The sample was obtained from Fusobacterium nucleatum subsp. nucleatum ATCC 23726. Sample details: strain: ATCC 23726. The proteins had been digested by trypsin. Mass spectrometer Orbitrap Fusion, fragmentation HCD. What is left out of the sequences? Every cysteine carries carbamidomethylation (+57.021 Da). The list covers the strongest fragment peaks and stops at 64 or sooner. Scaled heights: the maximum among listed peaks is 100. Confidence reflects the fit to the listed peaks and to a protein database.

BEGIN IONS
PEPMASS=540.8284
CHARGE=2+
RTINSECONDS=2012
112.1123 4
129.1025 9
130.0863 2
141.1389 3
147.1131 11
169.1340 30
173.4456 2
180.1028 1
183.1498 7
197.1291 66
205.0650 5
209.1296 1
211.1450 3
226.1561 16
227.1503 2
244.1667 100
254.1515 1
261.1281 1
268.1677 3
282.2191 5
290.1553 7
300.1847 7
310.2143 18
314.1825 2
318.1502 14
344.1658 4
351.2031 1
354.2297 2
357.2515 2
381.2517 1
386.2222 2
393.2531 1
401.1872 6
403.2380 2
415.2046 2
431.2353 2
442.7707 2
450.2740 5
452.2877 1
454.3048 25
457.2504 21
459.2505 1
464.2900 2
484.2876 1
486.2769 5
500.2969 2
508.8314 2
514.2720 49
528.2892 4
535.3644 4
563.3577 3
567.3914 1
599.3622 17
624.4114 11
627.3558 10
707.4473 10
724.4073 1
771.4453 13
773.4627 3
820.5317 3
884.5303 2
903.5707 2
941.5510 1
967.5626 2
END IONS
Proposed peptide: (+26)-IGIM(ox)GIPIPK (85%)
Mods: an acetaldehyde adduct on the N-terminus and oxidation on M4
Theoretical neutral mass: 1079.6413 Da
Explained intensity: 88%
Backbone bonds with an ion: 9 of 9
Species: Fusobacterium nucleatum
Order taken from the database: none
Peak identities:
147.11 y1
244.17 y2
357.25 y3
454.30 y4
567.39 y5
624.41 y6
771.45 y7
884.53 y8
442.77 y8(2+)
941.55 y9
197.13 b2
310.21 b3
457.25 b4
514.27 b5
627.36 b6
724.41 b7
129.10 y1-H2O
130.09 y1-NH3
226.16 y2-H2O
707.45 y7-CH4SO
820.53 y8-CH4SO
393.25 b4-CH4SO
450.27 b5-CH4SO
563.36 b6-CH4SO
112.11 a1
169.13 a2
282.22 a3
486.28 a5
599.36 a6
508.83 precursor-CH4SO(2+)
183.15 internal-IP-CO
205.07 internal-M(ox)G
211.15 internal-IP
261.13 internal-IM(ox)
268.17 internal-GIP
318.15 internal-GIM(ox)
381.25 internal-GIPI
415.20 internal-M(ox)GIP
431.24 internal-IM(ox)GI